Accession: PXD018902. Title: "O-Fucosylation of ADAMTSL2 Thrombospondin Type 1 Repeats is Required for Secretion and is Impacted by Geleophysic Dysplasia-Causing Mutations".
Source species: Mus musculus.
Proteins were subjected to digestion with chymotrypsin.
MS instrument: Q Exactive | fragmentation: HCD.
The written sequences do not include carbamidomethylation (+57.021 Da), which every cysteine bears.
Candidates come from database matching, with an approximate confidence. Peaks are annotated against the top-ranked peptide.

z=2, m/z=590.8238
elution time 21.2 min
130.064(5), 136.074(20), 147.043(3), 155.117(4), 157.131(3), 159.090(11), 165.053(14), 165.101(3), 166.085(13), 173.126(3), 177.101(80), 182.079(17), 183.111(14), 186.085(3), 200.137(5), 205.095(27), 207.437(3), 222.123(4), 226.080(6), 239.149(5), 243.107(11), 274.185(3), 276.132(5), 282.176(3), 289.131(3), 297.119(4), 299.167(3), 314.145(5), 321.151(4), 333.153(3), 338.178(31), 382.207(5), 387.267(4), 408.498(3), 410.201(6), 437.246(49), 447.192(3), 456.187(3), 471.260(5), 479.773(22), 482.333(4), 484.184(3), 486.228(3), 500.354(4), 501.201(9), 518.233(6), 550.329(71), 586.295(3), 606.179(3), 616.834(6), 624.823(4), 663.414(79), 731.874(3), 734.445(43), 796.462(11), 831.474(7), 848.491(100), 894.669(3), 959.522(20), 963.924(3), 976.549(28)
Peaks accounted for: 182.079: y1 | 338.178: y2 | 437.246: y3 | 550.329: y4 | 663.414: y5 | 734.445: y6 | 848.491: y7 | 976.549: y8 | 205.095: b2 | 333.153: b3 | 447.192: b4 | 518.233: b5 | 321.151: y2-NH3 | 959.522: y8-NH3 | 501.201: b5-NH3 | 177.101: a2 | 186.085: internal-NA | 243.107: internal-QN | 276.132: internal-FQ | 299.167: internal-NAL | 314.145: internal-QNA | 136.074: immonium Y
Proposed peptide: GFQNALIVRY [95%]
Mods: none
Elemental formula: C55H85N15O14
Calculated monoisotopic mass: 1179.6400 Da
Matched intensity: 74%
Bonds covered: 8 of 9
Precursor neutral mass: 1179.633 Da
Order not fixed by the main ion series: G1-F2